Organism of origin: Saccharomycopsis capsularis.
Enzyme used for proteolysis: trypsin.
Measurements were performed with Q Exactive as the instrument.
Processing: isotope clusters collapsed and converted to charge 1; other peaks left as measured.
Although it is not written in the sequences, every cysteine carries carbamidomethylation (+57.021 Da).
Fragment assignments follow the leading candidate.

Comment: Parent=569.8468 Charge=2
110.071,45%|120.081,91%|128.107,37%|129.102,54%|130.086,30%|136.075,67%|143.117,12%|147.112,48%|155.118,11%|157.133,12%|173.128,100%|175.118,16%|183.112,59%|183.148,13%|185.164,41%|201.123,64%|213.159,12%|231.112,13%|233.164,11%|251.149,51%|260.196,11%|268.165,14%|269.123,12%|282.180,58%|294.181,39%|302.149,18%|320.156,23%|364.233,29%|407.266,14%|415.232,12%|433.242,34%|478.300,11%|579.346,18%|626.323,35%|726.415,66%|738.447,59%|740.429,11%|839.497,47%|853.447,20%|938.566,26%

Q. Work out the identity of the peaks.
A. 147.11 = y1 +K, 294.18 = y2 +F, 407.27 = y3 +L, 478.30 = y4 +A, 579.35 = y5 +T, 726.42 = y6 +F, 839.50 = y7 +I, 938.57 = y8 +V, 201.12 = b2 +VT, 129.10 = y1-H2O, 130.09 = y1-NH3, 183.11 = b2-H2O, 282.18 = b3-H2O, 173.13 = a2, 185.16 = int. VI-CO, 213.16 = int. VI, 302.15 = int. FTA-H2O, 320.16 = int. FTA, 433.24 = int. IFTA, 120.08 = F immonium

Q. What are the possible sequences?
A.
#1 VTVIFTALFK (prob. 0.99)

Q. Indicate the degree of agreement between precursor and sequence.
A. The m/z calculates to 569.8472, so the error is -0.6 ppm.

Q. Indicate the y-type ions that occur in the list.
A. y1, y2, y3, y4, y5, y6, y7 and y8.

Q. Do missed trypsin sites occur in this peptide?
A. None present.